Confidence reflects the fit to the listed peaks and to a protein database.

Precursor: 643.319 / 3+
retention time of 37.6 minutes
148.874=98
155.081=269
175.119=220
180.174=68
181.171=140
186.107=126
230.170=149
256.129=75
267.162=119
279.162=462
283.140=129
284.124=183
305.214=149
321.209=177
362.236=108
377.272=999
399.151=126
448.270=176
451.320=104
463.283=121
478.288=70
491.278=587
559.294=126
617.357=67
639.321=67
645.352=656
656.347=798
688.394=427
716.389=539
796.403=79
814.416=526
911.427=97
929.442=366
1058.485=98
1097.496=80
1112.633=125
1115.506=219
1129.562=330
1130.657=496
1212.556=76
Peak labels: y1 at 175.119; y6 at 559.294; y7 at 656.347; y9 at 814.416; y10 at 929.442; y11 at 1058.485; y12 at 1115.506; y13 at 1212.556; b1 at 362.236; b2 at 491.278; b4 at 645.352; b5 at 716.389; y7-NH3 at 639.321; y9-H2O at 796.403; y10-H2O at 911.427; a2 at 463.283; a4 at 617.357; a5 at 688.394; int PG at 155.081; int GTP at 256.129; int PGQ at 283.140; int EPG at 284.124; int PGEN[Deamidated] at 399.151; cleaved tag at 305.214
Shortlist: {"[TMTpro]-GEPGAPGEN[Deamidated]GTPGQAGAR": "99%"}
Mods: a TMTpro tag on the N-terminus and deamidation on N9; Formula: C73[13C]7H127N23[15N]2O30; Calculated monoisotopic mass: 1926.9356 Da; Matched intensity: 62%; Bonds covered: 11 of 17; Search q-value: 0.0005

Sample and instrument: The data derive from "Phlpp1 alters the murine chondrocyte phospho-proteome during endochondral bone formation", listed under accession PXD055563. organism=Mus musculus. Sample conditions: material: chondrocytes; extract: total protein (unenriched); fraction: 05. The protease used was trypsin. Mass spectrometer: Orbitrap Fusion Lumos.